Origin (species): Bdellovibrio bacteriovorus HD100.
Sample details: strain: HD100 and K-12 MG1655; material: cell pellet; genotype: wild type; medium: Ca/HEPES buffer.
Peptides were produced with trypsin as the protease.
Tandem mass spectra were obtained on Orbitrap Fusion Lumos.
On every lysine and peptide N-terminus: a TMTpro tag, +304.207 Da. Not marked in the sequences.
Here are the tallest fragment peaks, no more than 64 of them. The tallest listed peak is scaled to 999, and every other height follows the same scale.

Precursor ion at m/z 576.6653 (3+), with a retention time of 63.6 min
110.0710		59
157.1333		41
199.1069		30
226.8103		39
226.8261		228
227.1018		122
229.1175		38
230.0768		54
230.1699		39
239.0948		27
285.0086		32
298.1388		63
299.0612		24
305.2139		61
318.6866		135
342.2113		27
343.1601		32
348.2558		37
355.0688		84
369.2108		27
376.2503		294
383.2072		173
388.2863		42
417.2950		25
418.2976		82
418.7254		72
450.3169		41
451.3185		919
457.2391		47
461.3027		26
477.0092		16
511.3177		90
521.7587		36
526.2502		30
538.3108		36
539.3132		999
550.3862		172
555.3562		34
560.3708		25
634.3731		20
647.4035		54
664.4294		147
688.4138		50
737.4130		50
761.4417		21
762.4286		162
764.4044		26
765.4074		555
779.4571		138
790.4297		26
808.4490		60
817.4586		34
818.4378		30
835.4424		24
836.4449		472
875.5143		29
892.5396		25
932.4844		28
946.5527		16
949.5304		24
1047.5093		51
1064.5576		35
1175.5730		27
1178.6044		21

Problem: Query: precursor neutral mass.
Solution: 1726.974 Da, from (m/z − 1.00728) × 3.

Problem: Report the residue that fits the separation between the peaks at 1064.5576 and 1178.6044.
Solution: The residue matching the gap of 114.0468 is asparagine (N), residue mass 114.0429.

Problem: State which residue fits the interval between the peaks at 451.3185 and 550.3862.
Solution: The step is 99.0677; valine (V) has residue mass 99.0684 and matches it.

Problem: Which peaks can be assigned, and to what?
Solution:
- 451.3185: y1
- 550.3862: y2
- 664.4294: y3
- 779.4571: y4
- 892.5396: y5
- 376.2503: b1
- 539.3132: b2
- 765.4074: b4
- 836.4449: b5
- 949.5304: b6
- 1064.5576: b7
- 1178.6044: b8
- 647.4035: y3-NH3
- 761.4417: y4-H2O
- 762.4286: y4-NH3
- 875.5143: y5-NH3
- 946.5527: y6-NH3
- 818.4378: b5-H2O
- 348.2558: a1
- 511.3177: a2
- 737.4130: a4
- 808.4490: a5
- 199.1069: PE-CO internal
- 227.1018: PE internal
- 229.1175: LD internal
- 230.0768: DN internal
- 298.1388: PEA internal
- 343.1601: LDN internal
- 526.2502: PEALD internal
- 305.2139: whole tag

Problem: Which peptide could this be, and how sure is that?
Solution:
1) AYPEALDNVK, 0.99
Probable second peptide in the scan: LHQDDEIGMLVR (3+, m/z 577.31): b2 555.3562, y6 688.4138, y7 817.4586, y8 932.4844, y9 1047.5093, y10 1175.5730